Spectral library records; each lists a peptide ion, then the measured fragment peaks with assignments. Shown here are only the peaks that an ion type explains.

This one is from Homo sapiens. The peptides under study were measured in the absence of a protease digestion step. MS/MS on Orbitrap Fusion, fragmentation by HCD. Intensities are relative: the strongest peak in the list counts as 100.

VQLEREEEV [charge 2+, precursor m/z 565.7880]
84.04	17	imm(E-H2O)
86.10	48	imm(L/I)
102.06	12	imm(E)
118.09	15	y1
211.11	21	b2-NH3
228.14	46	b2
229.12	16	y2-H2O
507.25	47	b8(2+)
790.37	21	y6
884.45	13	b7
903.45	100	y7
1013.50	11	b8
1031.51	17	y8
Posterior probability: 0.99

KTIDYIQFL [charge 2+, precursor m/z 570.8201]
84.04	16	imm(Q-NH3)
84.08	21	imm(K-NH3)
86.10	59	imm(L/I)
101.07	15	imm(Q)
120.08	100	imm(F)
132.10	31	y1
136.08	9	imm(Y)
242.15	4	int. IQ
279.17	55	y2
330.17	4	int. TID
343.23	6	b3
389.22	7	y3-H2O
392.18	6	int. IDY
407.23	10	y3
431.74	9	b7(2+)
440.25	4	b4-H2O
458.26	9	b4
505.27	22	b8(2+)
520.31	5	y4
561.81	6	prec-H2O(2+)
562.31	6	prec-NH3(2+)
603.31	5	b5-H2O
621.33	32	b5
706.41	4	a6
716.40	4	b6-H2O
734.41	34	b6
844.46	6	b7-H2O
845.45	5	b7-NH3
862.47	79	b7
992.51	3	b8-NH3
1009.54	26	b8
Posterior probability: 0.99

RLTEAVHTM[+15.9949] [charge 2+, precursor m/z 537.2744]
86.10	28	imm(L/I)
110.07	100	imm(H)
267.10	16	y2
454.76	17	b8(2+)
505.28	23	prec-CH4SO(2+)
528.28	29	prec-H2O(2+)
571.33	24	b5
642.40	41	a6
670.40	46	b6
807.45	14	b7
Posterior probability: 0.99